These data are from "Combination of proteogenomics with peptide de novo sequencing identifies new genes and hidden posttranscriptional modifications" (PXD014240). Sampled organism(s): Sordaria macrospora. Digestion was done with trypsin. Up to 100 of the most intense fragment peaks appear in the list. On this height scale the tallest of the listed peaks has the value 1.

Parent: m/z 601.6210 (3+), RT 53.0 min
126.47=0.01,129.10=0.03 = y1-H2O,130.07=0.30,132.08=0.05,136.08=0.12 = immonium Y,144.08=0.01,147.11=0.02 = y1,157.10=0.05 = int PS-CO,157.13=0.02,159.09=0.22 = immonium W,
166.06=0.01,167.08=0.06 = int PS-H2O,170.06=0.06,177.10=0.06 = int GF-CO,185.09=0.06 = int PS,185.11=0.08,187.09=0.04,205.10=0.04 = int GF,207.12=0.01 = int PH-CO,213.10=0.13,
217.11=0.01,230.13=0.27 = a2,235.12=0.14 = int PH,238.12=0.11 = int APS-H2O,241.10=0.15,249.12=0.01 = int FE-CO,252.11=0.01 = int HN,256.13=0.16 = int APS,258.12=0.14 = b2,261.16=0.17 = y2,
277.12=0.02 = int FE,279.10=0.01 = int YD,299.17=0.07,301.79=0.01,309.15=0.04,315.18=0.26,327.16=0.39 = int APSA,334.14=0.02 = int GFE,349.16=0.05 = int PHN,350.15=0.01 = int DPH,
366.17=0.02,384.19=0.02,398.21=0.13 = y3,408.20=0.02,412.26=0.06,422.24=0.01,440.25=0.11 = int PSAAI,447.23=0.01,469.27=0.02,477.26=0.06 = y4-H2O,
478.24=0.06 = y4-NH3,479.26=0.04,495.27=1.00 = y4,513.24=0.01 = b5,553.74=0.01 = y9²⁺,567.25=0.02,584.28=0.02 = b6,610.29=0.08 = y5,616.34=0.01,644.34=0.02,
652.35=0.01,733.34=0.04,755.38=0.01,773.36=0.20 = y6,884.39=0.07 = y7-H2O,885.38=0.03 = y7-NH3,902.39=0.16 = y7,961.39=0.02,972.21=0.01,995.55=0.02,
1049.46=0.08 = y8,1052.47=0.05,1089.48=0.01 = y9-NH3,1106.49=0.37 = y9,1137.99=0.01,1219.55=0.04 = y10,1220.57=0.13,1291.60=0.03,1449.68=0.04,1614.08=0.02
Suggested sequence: WAPSAAIGFEYDPHNK [0.99]
Theoretical neutral mass: 1801.8424 Da; Precursor error: -0.7 ppm; Share of listed intensity explained: 71%; Bonds covered: 12 of 15; Taxon: Sordaria macrospora; Precursor neutral mass: 1801.841 Da